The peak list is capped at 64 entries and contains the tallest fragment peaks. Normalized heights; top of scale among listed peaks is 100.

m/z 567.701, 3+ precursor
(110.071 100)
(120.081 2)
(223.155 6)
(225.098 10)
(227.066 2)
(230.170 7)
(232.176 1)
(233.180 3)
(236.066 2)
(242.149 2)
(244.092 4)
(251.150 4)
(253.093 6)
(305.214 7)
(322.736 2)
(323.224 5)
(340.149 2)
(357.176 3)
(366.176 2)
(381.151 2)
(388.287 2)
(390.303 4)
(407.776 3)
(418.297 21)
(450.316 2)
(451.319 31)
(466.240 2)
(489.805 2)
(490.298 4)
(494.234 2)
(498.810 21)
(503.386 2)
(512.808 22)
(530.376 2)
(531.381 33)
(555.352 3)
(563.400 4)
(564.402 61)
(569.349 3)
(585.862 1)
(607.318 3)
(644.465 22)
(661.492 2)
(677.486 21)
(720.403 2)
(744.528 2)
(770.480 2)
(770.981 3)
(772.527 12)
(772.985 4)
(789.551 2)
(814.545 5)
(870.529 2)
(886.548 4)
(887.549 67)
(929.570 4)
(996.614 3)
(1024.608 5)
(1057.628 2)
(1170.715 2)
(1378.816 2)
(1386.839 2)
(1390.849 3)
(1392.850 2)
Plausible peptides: {"[TMTpro]-LILQN[Deamidated]HILK[TMTpro]": "99%"}
Modified residues: a TMTpro tag on the N-terminus, deamidation on N5 and a TMTpro tag on K9 | Chemical formula: C67[13C]14H139N15[15N]4O19 | Explained intensity: 83% | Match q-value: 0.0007 | Source protein: Periostin (POSTN, Q15063) | Protein positions: 427-435 | Measured neutral mass: 1700.081 Da | Residues the ladder does not order: none
Peaks accounted for:
451.319,y1
564.402,y2
677.486,y3
814.545,y4
407.776,y4 2+
929.570,y5
1057.628,y6
1170.715,y7
585.862,y7 2+
418.297,b1
531.381,b2
644.465,b3
772.527,b4
887.549,b5
1024.608,b6
512.808,b6 2+
569.349,b7 2+
870.529,b5-NH3
390.303,a1
503.386,a2
744.528,a4
996.614,a6
223.155,internal HI-CO
225.098,internal N[Deamidated]H-CO
242.149,internal LQ
244.092,internal QN[Deamidated]
251.150,internal HI
253.093,internal N[Deamidated]H
357.176,internal LQN[Deamidated]
366.176,internal N[Deamidated]HI
381.151,internal QN[Deamidated]H
494.234,internal LQN[Deamidated]H
110.071,immonium H
305.214,tag ion

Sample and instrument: Source organism: Homo sapiens. Proteins were subjected to digestion with trypsin. For these measurements the instrument was Orbitrap Exploris 480 and fragmentation was done by HCD.